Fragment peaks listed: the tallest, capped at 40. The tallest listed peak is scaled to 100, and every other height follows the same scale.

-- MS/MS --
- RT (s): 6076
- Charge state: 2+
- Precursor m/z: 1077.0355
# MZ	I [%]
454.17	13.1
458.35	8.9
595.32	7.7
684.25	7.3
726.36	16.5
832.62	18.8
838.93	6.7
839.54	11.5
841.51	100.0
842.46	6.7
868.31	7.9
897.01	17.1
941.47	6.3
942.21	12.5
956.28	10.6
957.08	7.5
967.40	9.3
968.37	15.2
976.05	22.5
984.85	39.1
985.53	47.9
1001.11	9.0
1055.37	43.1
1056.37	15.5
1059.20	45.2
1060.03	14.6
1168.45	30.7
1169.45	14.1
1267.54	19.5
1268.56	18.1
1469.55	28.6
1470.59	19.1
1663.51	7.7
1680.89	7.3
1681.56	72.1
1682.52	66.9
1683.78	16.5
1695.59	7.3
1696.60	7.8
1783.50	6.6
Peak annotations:
m/z 458.35: y4
m/z 595.32: y5
m/z 726.36: y6
m/z 968.37: y8
m/z 1055.37: y9
m/z 1168.45: y10
m/z 1267.54: y11
m/z 1469.55: y13
m/z 1681.56: y15
m/z 841.51: y15 2+
m/z 984.85: y18 2+
m/z 684.25: b7
m/z 1695.59: b16
m/z 1001.11: b19 2+
m/z 1663.51: y15-H2O
m/z 897.01: y16-H2O 2+
m/z 976.05: y18-H2O 2+
m/z 454.17: b5-H2O
m/z 868.31: b9-H2O
m/z 967.40: b10-H2O
m/z 839.54: y7 or b16-H2O 2+
m/z 956.28: y17 2+ or b18-H2O 2+
m/z 1056.37: y9 isotope
m/z 1169.45: y10 isotope
m/z 1268.56: y11 isotope
m/z 1470.59: y13 isotope
m/z 1682.52: y15 isotope
m/z 1696.60: b16 isotope
Putative IDs:
#1 AIGTEPDSDVLSEIMHSFAK[+6.0201] | firm, 99%
Chemical formula: C87[13C]6H147N23O33S
Calculated monoisotopic mass: 2152.0454 Da
Error: +5.1 ppm
Backbone bonds with an ion: 11 of 19
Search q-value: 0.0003
Protein's organism: Mus musculus
Precursor neutral mass: 2152.056 Da

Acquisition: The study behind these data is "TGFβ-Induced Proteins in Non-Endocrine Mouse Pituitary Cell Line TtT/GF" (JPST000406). The sample under study is from Mus musculus. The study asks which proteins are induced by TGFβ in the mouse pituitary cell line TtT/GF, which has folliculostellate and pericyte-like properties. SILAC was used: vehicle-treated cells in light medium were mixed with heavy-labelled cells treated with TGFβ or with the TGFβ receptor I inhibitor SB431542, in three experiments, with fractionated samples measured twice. The sample: strain: TtT/GF; material: cultured cells; silac mix: vehicle (light) and SB431542 TGFβ receptor I inhibitor (heavy); fraction: fraction 3. For digestion, trypsin was used. The instrument in this experiment was LTQ Orbitrap. Fragments were measured at unit resolution, so match them within 0.5 m/z.